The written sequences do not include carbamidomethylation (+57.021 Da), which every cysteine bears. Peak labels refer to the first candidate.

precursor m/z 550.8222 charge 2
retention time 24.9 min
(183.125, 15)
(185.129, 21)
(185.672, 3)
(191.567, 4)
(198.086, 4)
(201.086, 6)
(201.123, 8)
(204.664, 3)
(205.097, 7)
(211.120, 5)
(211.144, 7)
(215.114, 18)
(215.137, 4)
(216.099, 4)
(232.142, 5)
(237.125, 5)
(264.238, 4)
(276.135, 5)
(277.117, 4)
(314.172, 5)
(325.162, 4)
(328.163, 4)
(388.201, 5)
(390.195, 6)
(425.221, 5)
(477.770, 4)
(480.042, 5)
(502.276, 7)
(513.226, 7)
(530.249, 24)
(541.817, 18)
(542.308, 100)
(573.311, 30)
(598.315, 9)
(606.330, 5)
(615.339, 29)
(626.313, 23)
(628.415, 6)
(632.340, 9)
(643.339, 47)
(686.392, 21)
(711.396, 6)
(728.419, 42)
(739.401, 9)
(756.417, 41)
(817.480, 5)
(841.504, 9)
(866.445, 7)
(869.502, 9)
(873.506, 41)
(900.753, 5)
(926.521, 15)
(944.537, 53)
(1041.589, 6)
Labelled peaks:
- 211.120: b2-NH3
- 215.114: y2-NH3
- 232.142: y2
- 325.162: b4-NH3
- 513.226: b6-NH3
- 530.249: b6
- 541.817: prec-H2O^2
- 542.308: prec-NH3^2
- 615.339: a7
- 626.313: b7-NH3
- 628.415: y6
- 643.339: b7
- 739.401: b8-NH3
- 756.417: b8
- 841.504: a9
- 869.502: b9
- 873.506: y9
- 926.521: b10
- 944.537: y10
Best hit: RAGGMGLILGR
Est. probability: 99%
Share of listed intensity explained: 61% | Bond coverage: 8 of 10 | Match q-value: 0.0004

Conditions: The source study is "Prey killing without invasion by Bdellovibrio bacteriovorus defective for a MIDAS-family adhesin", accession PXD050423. Sample conditions: organism: Escherichia coli prey with Bdellovibrio bacteriovorus predator; strain: B. bacteriovorus HD100 Δbd0875 on E. coli S17-1; material: empty bdelloplasts enriched by Percoll gradient; genotype: predator deletion of bd0875 (MIDAS adhesin). Proteins were digested with trypsin. Instrument: Q Exactive, HCD.